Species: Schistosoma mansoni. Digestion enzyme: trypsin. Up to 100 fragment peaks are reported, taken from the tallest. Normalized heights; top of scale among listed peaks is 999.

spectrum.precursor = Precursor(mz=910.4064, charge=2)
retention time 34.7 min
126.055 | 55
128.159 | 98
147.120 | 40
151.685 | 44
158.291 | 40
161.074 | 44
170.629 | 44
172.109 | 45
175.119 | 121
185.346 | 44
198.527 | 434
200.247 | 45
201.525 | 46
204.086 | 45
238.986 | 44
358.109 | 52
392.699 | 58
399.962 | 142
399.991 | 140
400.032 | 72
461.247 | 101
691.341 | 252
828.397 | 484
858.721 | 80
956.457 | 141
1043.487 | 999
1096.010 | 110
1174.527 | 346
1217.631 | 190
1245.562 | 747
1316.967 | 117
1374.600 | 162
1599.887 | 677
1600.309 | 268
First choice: GMGSLEAMSQHTESQAR
Confidence: confident
Monoisotopic mass: 1818.7989 Da
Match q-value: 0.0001
From protein: Inosine-5'-monophosphate dehydrogenase (G4V9I5)
Protein positions: 408-424
Neutral mass: 1818.798 Da
Ion assignments:
161.074	a2
175.119	y1
461.247	y4
691.341	y6
828.397	y7
956.457	y8
1043.487	y9
1174.527	y10
1245.562	y11
1374.600	y12